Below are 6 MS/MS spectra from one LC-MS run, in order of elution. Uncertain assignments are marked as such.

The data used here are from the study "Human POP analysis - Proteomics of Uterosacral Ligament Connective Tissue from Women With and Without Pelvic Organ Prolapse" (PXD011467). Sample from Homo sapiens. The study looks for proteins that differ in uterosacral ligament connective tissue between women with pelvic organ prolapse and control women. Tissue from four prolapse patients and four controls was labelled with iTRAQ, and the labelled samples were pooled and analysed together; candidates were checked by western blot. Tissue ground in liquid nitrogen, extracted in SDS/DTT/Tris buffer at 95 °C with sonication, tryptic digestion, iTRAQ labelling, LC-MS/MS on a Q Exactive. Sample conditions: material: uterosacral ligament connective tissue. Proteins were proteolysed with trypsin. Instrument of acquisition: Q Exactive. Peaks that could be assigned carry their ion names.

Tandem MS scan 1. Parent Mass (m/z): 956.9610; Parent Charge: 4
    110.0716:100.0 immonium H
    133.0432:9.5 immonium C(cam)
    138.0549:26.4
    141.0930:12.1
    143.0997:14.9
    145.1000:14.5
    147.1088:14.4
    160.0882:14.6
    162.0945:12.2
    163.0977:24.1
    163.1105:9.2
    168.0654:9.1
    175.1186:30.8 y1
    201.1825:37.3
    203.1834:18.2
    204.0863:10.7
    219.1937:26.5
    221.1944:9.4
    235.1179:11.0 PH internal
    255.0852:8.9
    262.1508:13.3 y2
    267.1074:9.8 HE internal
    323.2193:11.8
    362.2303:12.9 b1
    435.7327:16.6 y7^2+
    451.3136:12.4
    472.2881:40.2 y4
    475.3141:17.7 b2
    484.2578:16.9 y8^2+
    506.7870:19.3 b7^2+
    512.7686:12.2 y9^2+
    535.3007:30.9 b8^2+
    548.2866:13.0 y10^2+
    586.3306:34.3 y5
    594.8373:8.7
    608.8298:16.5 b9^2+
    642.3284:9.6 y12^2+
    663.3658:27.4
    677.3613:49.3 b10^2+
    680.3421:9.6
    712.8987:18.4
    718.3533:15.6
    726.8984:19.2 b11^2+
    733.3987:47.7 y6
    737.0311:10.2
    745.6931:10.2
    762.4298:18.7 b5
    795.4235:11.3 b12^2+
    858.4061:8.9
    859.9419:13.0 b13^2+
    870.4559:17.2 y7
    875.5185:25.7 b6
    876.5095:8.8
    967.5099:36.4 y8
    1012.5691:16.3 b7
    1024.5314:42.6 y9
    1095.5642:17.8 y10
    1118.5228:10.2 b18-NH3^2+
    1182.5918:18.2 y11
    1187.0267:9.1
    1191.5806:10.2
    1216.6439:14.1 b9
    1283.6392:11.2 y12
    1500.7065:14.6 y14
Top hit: (itraq8)-GLTEGLHGFHVHEFGDNTAGC(cam)TSAGPHFNPLSR selected as M+1 (moderate); else (itraq8)-GLTEGLHGFHVHEFGDN(deam)TAGC(cam)TSAGPHFNPLSR (very low)
A deamidated peptide is hard to tell from a heavier isotope of the unmodified one.
Protein: Superoxide dismutase [Cu-Zn] (SOD1, P00441)

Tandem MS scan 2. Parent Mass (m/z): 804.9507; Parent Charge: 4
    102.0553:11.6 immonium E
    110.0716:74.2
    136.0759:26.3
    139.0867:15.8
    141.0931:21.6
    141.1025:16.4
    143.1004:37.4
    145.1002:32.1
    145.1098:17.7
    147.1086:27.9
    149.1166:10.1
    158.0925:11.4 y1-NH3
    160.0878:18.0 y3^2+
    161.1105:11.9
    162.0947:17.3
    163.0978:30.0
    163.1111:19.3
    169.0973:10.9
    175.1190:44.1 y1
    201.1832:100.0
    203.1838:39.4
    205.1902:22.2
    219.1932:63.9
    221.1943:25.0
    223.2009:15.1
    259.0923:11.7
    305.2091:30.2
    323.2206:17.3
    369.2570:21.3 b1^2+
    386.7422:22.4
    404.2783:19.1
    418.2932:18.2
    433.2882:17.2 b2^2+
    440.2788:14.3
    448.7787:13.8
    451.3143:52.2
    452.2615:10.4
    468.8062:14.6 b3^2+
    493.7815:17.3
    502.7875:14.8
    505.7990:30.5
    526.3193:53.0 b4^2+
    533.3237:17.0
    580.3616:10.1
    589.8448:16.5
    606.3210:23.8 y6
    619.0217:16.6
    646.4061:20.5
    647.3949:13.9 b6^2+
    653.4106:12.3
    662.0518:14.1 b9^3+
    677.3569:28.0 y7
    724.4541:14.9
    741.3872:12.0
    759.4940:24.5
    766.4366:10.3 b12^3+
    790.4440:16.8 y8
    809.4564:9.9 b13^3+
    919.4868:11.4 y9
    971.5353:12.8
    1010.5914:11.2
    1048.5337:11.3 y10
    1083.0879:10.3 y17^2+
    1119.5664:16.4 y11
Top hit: (itraq8)-K(itraq8)QADLEK(itraq8)EELAEELASSLSGR selected as M+1 (very high)
Bonds covered: 14 of 20
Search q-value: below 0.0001
Protein: Myosin-11 (MYH11, P35749)
Order taken from the database: L5-E6, K7-E9, S16-L18, S19-G20

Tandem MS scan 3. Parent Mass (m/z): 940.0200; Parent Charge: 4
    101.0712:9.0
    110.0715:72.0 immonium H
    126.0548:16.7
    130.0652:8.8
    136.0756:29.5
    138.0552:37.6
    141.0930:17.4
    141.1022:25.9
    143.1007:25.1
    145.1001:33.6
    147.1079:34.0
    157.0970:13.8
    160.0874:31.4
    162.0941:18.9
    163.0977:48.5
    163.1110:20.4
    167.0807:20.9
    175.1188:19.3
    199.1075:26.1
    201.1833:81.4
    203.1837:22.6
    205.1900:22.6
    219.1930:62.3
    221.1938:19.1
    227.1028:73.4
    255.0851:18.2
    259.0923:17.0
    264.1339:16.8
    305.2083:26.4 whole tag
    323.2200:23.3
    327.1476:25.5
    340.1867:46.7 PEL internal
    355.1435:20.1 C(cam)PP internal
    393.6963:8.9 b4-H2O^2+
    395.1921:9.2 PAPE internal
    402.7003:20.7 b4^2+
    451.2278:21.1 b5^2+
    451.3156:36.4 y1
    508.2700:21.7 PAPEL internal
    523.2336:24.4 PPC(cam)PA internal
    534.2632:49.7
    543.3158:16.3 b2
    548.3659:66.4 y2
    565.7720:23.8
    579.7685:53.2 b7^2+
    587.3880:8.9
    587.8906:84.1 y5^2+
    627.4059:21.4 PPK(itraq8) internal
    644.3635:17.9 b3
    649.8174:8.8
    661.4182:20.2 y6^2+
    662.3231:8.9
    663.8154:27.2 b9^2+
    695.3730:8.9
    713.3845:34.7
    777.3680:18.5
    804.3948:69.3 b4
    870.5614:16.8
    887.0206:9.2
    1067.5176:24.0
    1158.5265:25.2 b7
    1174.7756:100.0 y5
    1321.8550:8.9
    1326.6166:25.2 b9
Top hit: (itraq8)-THTC(cam)PPC(cam)PAPELLGGPSVFLFPPK(itraq8)PK(itraq8) (high)
Precursor mass error: -4.1 ppm
Bonds covered: 10 of 25
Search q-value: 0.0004
Order taken from the database: T1-H2, P6-C7, P8-A9, P10-L20, P22-K24

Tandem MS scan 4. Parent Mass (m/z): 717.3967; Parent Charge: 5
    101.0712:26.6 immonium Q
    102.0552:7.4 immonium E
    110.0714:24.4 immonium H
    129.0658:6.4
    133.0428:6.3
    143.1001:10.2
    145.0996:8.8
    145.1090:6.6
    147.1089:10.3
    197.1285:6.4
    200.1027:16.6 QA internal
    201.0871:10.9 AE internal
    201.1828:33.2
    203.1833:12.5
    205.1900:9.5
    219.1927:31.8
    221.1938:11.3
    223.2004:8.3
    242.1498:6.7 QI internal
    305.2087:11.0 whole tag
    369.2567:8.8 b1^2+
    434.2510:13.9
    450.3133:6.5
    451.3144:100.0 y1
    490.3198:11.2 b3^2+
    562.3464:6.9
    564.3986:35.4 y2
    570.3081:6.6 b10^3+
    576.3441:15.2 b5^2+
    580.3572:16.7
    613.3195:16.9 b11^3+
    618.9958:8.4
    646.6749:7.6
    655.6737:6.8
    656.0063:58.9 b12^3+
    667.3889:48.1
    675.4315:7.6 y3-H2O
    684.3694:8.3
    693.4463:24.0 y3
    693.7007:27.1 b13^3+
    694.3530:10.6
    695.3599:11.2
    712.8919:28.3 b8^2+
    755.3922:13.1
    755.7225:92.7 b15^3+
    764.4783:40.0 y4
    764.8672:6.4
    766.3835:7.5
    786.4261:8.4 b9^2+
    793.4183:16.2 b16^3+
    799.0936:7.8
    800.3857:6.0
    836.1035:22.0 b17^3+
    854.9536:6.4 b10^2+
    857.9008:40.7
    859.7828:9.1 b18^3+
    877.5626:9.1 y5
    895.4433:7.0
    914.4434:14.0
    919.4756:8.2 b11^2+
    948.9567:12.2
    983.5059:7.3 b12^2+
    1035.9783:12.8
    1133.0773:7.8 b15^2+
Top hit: (itraq8)-K(itraq8)LEGDASDFHEQIADLQAQIAELK(itraq8) selected as M+1 (very high)
Bonds covered: 18 of 23
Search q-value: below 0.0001
Protein: Myosin-11 (MYH11, P35749)
Order taken from the database: L2-E3, G4-D5, A6-D8, A14-D15

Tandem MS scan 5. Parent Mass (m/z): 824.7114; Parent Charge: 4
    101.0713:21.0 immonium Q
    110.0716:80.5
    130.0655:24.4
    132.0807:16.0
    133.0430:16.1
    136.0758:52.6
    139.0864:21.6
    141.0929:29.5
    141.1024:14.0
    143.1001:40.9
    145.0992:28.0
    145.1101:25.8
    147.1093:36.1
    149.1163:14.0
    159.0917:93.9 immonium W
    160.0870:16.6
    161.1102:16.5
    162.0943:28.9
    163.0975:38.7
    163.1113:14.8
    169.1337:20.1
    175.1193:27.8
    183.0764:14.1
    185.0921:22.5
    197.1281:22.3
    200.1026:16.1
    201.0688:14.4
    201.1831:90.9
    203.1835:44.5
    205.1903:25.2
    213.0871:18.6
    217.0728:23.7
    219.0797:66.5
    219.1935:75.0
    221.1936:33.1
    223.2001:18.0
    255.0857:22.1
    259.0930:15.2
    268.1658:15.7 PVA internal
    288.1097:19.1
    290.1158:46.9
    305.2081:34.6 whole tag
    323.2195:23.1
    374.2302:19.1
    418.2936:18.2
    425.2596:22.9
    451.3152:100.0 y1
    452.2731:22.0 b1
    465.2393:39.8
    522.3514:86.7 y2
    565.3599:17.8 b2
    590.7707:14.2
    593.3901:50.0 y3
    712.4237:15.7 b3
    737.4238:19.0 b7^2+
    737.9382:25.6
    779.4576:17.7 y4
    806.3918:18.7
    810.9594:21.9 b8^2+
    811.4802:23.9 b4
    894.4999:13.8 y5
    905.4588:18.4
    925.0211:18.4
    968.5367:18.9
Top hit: (itraq8)-FLFVDK(itraq8)N(deam)FINSPVAQADWAAK(itraq8) selected as M+1 (high)
Bonds covered: 11 of 20
Protein: Myosin-11 (MYH11, P35749)
Order taken from the database: D5-N7, I9-A16

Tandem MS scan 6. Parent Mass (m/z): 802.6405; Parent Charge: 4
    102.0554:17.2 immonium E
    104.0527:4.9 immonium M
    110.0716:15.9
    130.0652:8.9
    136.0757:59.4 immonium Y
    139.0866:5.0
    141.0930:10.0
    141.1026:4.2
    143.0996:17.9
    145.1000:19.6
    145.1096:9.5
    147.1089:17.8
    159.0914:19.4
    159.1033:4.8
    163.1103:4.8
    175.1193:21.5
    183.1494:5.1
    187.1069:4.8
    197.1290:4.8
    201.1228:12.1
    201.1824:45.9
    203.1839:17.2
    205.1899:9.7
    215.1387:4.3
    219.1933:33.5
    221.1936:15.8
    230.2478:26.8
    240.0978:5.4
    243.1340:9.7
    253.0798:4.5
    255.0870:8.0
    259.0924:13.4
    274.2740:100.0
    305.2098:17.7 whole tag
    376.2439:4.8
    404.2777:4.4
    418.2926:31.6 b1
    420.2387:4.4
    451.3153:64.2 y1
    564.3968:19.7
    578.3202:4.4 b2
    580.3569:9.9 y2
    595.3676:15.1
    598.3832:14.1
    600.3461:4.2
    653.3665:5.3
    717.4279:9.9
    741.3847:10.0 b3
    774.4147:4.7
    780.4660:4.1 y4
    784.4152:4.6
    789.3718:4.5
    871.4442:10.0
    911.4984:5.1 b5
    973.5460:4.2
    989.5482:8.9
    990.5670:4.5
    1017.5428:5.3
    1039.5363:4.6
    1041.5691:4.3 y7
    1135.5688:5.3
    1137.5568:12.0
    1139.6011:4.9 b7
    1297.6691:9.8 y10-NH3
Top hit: (itraq8)-LC(cam)YVALDFEQ(deam)EM(ox)AMAASSSSLEK(itraq8) selected as M+2 (very low); else (itraq8)-LC(cam)YVALDFEQEMAM(ox)AASSSSLEK(itraq8) selected as M+3 (very low); else (itraq8)-LC(cam)YVALDFEQEM(ox)AMAASSSSLEK(itraq8) selected as M+3 (very low)